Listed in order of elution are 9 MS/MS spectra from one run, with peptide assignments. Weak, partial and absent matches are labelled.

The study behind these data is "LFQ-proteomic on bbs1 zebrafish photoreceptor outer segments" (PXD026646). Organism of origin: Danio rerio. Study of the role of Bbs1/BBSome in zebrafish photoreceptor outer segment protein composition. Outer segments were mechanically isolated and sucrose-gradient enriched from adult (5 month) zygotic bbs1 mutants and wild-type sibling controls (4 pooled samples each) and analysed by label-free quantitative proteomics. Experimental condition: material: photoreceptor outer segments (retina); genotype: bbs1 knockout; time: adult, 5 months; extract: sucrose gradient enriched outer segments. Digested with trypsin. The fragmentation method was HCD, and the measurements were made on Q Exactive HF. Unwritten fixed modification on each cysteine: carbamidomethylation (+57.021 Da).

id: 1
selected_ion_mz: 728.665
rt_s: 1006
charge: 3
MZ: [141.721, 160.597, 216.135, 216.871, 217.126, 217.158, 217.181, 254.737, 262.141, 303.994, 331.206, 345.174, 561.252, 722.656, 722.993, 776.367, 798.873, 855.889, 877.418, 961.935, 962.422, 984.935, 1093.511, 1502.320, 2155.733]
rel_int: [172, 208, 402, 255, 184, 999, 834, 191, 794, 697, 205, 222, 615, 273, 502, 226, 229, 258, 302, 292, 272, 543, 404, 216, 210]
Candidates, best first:
- SKEEDTSSVQSETSKPSDDK | high
Organism: Danio rerio | Observed mass: 2182.973 Da | Order taken from the database: S1-K2, D5-Q10, S11-E12, S14-K15, P16-D18, D19-K20
Assignments: [(216.14, "b2"), (262.14, "y2"), (345.17, "b3"), (561.25, "y5"), (722.66, "precursor-H2O 3+"), (722.99, "precursor-NH3 3+"), (776.37, "y7"), (855.89, "y16 2+"), (877.42, "y8"), (961.94, "b18 2+"), (984.94, "y18 2+"), (1093.51, "y10")]

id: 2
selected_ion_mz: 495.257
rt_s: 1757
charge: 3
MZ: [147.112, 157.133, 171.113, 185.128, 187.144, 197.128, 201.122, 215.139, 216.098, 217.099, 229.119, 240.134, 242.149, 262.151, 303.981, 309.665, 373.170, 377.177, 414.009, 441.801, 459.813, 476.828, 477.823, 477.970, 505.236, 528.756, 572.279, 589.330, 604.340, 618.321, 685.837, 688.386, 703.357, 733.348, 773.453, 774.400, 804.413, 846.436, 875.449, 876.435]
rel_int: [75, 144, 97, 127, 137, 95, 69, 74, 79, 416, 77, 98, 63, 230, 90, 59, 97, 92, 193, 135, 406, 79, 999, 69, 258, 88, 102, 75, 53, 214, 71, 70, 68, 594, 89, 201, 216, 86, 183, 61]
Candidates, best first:
- IGAVSPTGHGEAIM[Oxidation]K | high
Organism: Danio rerio | Observed mass: 1482.749 Da | Order taken from the database: P6-M14
Assignments: [(147.11, "y1"), (171.11, "b2"), (242.15, "b3"), (528.76, "y10 2+"), (572.28, "y11 2+"), (685.84, "y14 2+")]
Looks chimeric with: GSLDIQDSR [z=2] - y2 262.15, b4 373.17, y3 377.18, y4 505.24, y5 618.32, y6 733.35

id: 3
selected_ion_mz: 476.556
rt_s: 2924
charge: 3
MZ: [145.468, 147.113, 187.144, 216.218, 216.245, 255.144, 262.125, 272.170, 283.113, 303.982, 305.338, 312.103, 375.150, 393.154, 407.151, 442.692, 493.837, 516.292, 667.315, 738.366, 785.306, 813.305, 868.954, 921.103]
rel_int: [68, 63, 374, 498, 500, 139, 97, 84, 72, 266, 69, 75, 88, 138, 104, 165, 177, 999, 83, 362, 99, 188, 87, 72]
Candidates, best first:
- DEHFM[Oxidation]HVPFPR | high
Organism: Danio rerio | Observed mass: 1426.646 Da | Order taken from the database: D1-H6, P8-F9, P10-R11
Assignments: [(255.14, "y2-NH3"), (272.17, "y2"), (407.15, "b6 2+"), (516.29, "y4"), (785.31, "a6"), (813.31, "b6")]

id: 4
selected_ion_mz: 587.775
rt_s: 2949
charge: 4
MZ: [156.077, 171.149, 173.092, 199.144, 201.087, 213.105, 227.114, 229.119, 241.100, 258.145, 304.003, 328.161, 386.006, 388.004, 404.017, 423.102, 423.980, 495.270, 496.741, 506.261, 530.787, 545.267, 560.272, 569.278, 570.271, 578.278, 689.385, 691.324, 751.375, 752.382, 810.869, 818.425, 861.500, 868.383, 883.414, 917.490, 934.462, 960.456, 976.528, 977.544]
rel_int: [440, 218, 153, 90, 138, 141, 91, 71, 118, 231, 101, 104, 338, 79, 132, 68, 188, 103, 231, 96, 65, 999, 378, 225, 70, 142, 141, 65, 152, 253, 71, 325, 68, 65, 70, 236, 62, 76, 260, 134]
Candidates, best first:
- AELDALDAQHGKTDDIEMM[Oxidation]TK | very low
- AELDALDAQHGKTDDIEM[Oxidation]MTK | very low
Localization is not certain.
Observed mass: 2347.071 Da
Assignments under the best match: [(173.09, "a2"), (201.09, "b2"), (810.87, "y14 2+"), (868.38, "y15 2+"), (960.46, "y17 2+")]

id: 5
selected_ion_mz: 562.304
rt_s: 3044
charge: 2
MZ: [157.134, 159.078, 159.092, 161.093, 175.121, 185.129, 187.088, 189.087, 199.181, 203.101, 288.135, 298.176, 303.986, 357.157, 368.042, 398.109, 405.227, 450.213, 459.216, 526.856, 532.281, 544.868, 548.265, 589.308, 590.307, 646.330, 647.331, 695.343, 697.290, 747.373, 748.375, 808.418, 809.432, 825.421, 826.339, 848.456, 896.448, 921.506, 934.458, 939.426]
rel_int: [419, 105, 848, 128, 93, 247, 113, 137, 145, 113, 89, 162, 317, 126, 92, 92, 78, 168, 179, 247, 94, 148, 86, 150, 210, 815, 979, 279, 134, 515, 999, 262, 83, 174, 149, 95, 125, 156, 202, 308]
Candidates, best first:
- TTILFTGNEK | high
Organism: Danio rerio | Observed mass: 1122.593 Da | Order taken from the database: T6-N8, E9-K10
Assignments: [(203.10, "b2"), (298.18, "b3-H2O"), (548.27, "y5"), (695.34, "y6"), (808.42, "y7"), (848.46, "b8"), (921.51, "y8")]

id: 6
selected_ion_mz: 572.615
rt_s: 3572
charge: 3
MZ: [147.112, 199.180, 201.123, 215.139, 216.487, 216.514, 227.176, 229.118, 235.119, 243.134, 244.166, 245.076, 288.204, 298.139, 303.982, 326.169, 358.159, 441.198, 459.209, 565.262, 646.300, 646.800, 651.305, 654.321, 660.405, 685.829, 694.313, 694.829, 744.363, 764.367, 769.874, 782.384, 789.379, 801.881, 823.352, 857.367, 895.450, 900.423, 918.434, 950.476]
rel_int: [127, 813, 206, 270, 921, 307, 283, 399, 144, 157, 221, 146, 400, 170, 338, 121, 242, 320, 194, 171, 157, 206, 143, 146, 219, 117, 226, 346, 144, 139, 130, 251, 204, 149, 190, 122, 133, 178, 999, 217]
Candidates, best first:
- LDVPHGM[Oxidation]PTFESIEK | high
Organism: Danio rerio | Observed mass: 1714.823 Da | Order taken from the database: H5-M7, P8-E14
Assignments: [(147.11, "y1"), (201.12, "a2"), (229.12, "b2"), (646.30, "y11 2+"), (646.80, "y11 2+ isotope"), (685.83, "y12-H2O 2+"), (694.83, "y12 2+"), (744.36, "y13 2+"), (769.87, "y14-CH4SO 2+"), (801.88, "y14 2+"), (950.48, "y8")]

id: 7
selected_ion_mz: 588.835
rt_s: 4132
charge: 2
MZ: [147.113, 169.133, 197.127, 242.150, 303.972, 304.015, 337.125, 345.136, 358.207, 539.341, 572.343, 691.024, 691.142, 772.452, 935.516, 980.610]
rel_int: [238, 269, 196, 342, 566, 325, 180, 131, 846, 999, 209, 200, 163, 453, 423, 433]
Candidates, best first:
- AGLYSITLPNK | very high
Organism: Danio rerio | Observed mass: 1175.655 Da | Order taken from the database: A1-L3, S5-I6, T7-L8, P9-N10
Assignments: [(147.11, "y1"), (242.15, "b3"), (358.21, "y3"), (572.34, "y5"), (772.45, "y7"), (935.52, "y8")]

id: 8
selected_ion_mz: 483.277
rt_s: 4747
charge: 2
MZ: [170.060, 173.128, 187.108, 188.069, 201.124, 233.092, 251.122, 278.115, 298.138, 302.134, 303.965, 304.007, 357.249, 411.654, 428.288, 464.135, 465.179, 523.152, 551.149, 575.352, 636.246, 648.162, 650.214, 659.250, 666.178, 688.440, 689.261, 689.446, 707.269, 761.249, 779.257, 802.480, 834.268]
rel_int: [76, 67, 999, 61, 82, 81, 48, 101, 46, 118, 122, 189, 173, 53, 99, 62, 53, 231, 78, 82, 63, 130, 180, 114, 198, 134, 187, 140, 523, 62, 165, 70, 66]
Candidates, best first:
- YNIFAPLK | high
Organism: Danio rerio | Observed mass: 964.539 Da | Order taken from the database: P6-K8
Assignments: [(278.12, "b2"), (357.25, "y3"), (428.29, "y4"), (575.35, "y5"), (688.44, "y6"), (802.48, "y7")]

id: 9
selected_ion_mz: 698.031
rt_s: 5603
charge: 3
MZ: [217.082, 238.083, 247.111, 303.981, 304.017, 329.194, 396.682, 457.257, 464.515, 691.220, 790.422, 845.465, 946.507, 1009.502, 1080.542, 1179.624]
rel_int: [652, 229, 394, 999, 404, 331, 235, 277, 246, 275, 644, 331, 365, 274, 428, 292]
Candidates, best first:
- VM[Oxidation]VQTEDLTLTFLQQPGR | high
Organism: Danio rerio | Observed mass: 2091.071 Da | Order taken from the database: V1-M2, V3-L10, F12-Q14, P16-R18
Assignments: [(247.11, "b2"), (329.19, "y3"), (457.26, "y4"), (845.47, "y7"), (946.51, "y8")]